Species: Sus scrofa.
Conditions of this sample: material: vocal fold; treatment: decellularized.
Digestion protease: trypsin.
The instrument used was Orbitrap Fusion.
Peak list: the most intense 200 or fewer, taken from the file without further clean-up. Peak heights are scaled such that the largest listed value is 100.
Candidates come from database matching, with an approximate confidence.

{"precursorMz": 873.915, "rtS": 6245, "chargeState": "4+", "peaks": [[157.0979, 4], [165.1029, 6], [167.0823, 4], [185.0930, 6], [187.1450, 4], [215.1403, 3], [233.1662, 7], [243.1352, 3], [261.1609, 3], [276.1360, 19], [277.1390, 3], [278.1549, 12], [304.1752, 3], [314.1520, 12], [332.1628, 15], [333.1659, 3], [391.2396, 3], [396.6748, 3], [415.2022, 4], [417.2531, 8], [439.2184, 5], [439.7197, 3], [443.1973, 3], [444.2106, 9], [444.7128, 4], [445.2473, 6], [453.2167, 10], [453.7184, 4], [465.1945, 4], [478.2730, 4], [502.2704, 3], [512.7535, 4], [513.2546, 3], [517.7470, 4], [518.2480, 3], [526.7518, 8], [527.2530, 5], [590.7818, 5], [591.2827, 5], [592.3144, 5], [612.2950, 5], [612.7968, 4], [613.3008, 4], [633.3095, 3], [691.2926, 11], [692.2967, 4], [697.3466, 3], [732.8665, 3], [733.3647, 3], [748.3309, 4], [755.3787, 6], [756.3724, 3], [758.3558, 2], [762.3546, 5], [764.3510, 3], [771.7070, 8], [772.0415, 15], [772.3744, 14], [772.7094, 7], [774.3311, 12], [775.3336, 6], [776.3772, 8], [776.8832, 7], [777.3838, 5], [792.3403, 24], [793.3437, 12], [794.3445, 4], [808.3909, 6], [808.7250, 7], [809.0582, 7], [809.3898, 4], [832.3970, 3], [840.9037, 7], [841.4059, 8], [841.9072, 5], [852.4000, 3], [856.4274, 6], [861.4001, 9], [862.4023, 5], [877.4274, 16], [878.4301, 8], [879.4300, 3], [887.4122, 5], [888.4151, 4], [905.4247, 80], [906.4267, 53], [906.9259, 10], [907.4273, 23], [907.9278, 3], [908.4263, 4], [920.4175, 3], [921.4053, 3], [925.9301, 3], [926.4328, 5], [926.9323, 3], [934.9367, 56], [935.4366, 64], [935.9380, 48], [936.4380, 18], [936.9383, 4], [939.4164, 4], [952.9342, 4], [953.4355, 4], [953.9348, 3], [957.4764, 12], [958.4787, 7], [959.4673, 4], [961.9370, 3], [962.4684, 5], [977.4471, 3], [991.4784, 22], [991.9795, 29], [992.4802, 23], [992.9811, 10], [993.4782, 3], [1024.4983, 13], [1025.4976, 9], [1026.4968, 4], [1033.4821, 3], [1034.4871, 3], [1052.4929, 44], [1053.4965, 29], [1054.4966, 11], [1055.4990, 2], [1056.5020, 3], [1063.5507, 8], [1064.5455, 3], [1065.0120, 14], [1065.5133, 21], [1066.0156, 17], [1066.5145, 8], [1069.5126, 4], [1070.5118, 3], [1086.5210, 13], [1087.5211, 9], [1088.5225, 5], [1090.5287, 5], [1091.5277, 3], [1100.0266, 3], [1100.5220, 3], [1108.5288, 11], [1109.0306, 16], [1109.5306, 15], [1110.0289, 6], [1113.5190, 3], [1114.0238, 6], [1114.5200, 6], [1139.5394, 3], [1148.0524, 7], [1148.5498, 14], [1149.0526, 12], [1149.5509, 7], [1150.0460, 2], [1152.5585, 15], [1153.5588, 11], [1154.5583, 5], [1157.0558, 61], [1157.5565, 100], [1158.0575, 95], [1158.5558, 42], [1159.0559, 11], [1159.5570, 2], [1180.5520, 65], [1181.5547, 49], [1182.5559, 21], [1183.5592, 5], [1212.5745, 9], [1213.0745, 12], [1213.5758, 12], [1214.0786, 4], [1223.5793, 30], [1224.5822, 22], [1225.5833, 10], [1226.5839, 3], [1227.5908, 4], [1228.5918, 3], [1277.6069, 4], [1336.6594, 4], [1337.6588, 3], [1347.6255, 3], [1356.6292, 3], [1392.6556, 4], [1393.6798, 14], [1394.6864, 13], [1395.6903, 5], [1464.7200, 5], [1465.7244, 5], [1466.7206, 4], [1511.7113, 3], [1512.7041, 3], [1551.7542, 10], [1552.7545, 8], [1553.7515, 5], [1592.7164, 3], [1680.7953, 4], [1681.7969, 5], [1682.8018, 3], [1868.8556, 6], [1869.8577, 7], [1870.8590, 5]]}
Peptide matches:
* FRC[Carboxymethyl]PETLFQPSFIGMESAGIHETTYNSIMK (99%)
Monoisotopic mass: 3491.6200 Da; Share of listed intensity explained: 89%; Measured neutral mass: 3491.631 Da
Fragment assignments:
| m/z | ion |
|---|---|
| 1157.5565 | y21(2+) 13C |
| 1158.0575 | y21(2+) 13C2 |
| 905.4247 | b7 |
| 1180.5520 | b9 |
| 935.4366 | y17(2+) 13C |
| 1157.0558 | y21(2+) |
| 934.9367 | y17(2+) |
| 906.4267 | b7 13C |
| 1181.5547 | b9 13C |
| 935.9380 | y17(2+) 13C2 |
| 1052.4929 | b8 |
| 1158.5558 | y21(2+) 13C3 |
| 1223.5793 | y10 |
| 1053.4965 | b8 13C |
| 991.9795 | y18(2+) 13C |
| 792.3403 | b6 |
| 992.4802 | y18(2+) 13C2 |
| 907.4273 | b7 13C2 |
| 1224.5822 | y10 13C |
| 991.4784 | y18(2+) |
| 1182.5559 | b9 13C2 |
| 1065.5133 | y19(2+) 13C |
| 276.1360 | internal-FQ |
| 936.4380 | y17(2+) 13C3 |
| 1066.0156 | y19(2+) 13C2 |
| 1109.0306 | y20(2+) 13C |
| 877.4274 | a7 |
| 1152.5585 | a9 |
| 772.0415 | y21(3+) 13C |
| 332.1628 | internal-PSF |
| 1109.5306 | y20(2+) 13C2 |
| 772.3744 | y21(3+) 13C2 |
| 1393.6798 | y12 |
| 1065.0120 | y19(2+) |
| 1148.5498 | y21-NH3(2+) |
| 1086.5210 | y9 |
| 1394.6864 | y12 13C |
| 1024.4983 | a8 |
| 774.3311 | b6-H2O |
| 957.4764 | y8 |
| 1213.5758 | y22-NH3(2+) 13C2 |
| 1149.0526 | y21-NH3(2+) 13C |
| 278.1549 | y2 |
| 1213.0745 | y22-NH3(2+) 13C |
| 793.3437 | b6 13C |
| 314.1520 | internal-PSF-H2O |
| 1054.4966 | b8 13C2 |
| 691.2926 | b5 |
| 1108.5288 | y20(2+) |
| 1153.5588 | a9 13C |
| 1225.5833 | y10 13C2 |
| 453.2167 | b7(2+) |
| 1551.7542 | y14 |
| 992.9811 | y18(2+) 13C3 |
| 1212.5745 | y22-NH3(2+) |
| 1087.5211 | y9 13C |
| 444.2106 | b7-H2O(2+) |
| 1025.4976 | a8 13C |
| 1552.7545 | y14 13C |
| 526.7518 | b8(2+) |
| 771.7070 | y21(3+) |
| 841.4059 | b14(2+) |
| 878.4301 | a7 13C |
| 776.3772 | y14(2+) |
| 1066.5145 | y19(2+) 13C3 |
| 1148.0524 | y21-H2O(2+) |
| 772.7094 | y21(3+) 13C3 |
| 958.4787 | y8 13C |
| 840.9037 | y15(2+) |
| 233.1662 | internal-LF-CO |
| 1869.8577 | y17 13C |
| 776.8832 | y14(2+) 13C |
| 1149.5509 | y21-NH3(2+) 13C2 |
| 1110.0289 | y20(2+) 13C3 |
| 185.0930 | internal-PS |
| 1868.8556 | y17 |
| 775.3336 | b6-H2O 13C |
| 445.2473 | internal-PSFI |
| 856.4274 | y7 |
| 755.3787 | y6 |
| 592.3144 | y5 |
| 590.7818 | b9(2+) |
| 612.2950 | y10(2+) |
| 887.4122 | b7-H2O |
| 1464.7200 | y13 |
| 1154.5583 | a9 13C2 |
| 527.2530 | b8(2+) 13C |
| 1183.5592 | b9 13C3 |
| 1395.6903 | y12 13C2 |
| 1465.7244 | y13 13C |
| 591.2827 | b9(2+) 13C |
| 1681.7969 | y15 13C |
| 777.3838 | y14(2+) 13C2 |
| 1553.7515 | y14 13C2 |
| 926.4328 | y17-H2O(2+) 13C |
| 841.9072 | b14(2+) 13C |
| 1088.5225 | y9 13C2 |
| 1870.8590 | y17 13C2 |
| 1680.7953 | y15 |
| 1277.6069 | b10 |
| 692.2967 | b5 13C |
| 478.2730 | y4 |
| 453.7184 | b7(2+) 13C |
| 613.3008 | y10(2+) 13C2 |
| 888.4151 | b7-H2O 13C |
| 1214.0786 | y22-NH3(2+) 13C3 |
| 517.7470 | b8-H2O(2+) |
| 908.4263 | b7 13C3 |
| 1026.4968 | a8 13C2 |
| 444.7128 | b7-H2O(2+) 13C |
| 167.0823 | internal-PS-H2O |
| 1466.7206 | y13 13C2 |
| 1336.6594 | y11 |
| 157.0979 | internal-PS-CO |
| 612.7968 | y10(2+) 13C |
| 794.3445 | b6 13C2 |
| 187.1450 | internal-TL-CO |
| 465.1945 | b3 |
| 333.1659 | internal-PSF 13C |
| 832.3970 | b14-H2O(2+) |
| 1034.4871 | b8-H2O |
| 1056.5020 | y19-NH3(2+) |
| 391.2396 | y3 |
| 1682.8018 | y15 13C2 |
| 215.1403 | internal-TL |
| 1512.7041 | b12 13C |
| 633.3095 | internal-PSFIGM |
| 926.9323 | y17-H2O(2+) 13C2 |
| 304.1752 | b2 |
| 925.9301 | y17-H2O(2+) |
| 261.1609 | internal-LF |
| 697.3466 | y12(2+) |
| 396.6748 | b6(2+) |
| 879.4300 | a7 13C2 |
| 1337.6588 | y11 13C |
| 518.2480 | b8-H2O(2+) 13C |
| 732.8665 | y13(2+) |
| 277.1390 | internal-FQ 13C |
| 733.3647 | y13(2+) 13C |
| 1511.7113 | b12 |
| 1226.5839 | y10 13C3 |
| 502.2704 | internal-PSFIG |
| 1055.4990 | b8 13C3 |
| 1150.0460 | y21-NH3(2+) 13C3 |